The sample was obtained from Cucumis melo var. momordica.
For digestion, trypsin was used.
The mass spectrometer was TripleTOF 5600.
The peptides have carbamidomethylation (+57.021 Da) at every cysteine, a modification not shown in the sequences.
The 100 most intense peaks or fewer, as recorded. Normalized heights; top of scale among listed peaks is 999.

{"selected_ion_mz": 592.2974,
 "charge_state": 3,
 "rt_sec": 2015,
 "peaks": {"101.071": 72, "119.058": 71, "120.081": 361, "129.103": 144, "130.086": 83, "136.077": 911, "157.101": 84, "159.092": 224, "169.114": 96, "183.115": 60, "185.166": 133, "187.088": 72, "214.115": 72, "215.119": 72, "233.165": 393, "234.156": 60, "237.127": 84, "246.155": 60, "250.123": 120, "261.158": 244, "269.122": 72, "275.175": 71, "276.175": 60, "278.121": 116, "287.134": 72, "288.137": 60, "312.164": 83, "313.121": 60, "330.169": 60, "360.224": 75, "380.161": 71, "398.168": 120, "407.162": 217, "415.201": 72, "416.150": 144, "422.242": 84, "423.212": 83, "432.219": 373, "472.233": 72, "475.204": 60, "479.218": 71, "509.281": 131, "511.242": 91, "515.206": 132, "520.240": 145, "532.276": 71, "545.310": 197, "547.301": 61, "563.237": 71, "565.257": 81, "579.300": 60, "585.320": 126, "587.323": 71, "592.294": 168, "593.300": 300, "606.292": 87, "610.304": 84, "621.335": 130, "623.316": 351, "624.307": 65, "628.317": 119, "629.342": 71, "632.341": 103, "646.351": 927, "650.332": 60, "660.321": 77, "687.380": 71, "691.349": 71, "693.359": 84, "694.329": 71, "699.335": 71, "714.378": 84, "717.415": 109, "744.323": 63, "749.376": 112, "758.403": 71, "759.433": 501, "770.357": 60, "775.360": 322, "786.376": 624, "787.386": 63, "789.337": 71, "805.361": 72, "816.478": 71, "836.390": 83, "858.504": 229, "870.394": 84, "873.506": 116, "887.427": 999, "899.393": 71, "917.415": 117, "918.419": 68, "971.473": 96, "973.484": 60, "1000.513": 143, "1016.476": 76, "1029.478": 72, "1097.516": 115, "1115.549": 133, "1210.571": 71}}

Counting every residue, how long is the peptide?
It has 16 residues.

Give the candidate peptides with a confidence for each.
1. FIVGDQDLTYNSFGAK | very likely

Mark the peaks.
101.07 imm(Q), 120.08 imm(F), 129.10 y1-18, 130.09 y1-17, 136.08 imm(Y), 233.17 a2, 261.16 b2, 275.18 y3, 312.16 y6^2, 330.17 internal DLT, 360.22 b3, 422.24 y4, 509.28 y5, 532.28 b5, 592.29 parent^3, 606.29 y6-17, 623.32 y6, 699.34 y13-18^2, 775.36 b7, 786.38 y7, 787.39 y7 isotope, 870.39 y8-17, 887.43 y8, 971.47 b9-18, 1000.51 y9, 1097.52 y10-18, 1115.55 y10

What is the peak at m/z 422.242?
The peak at m/z 422.242 is y4: the last 4 residues (FGAK), charge 1+.

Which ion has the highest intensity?
The identity of the m/z 887.427 peak is y8: the last 8 residues (TYNSFGAK), charge 1+.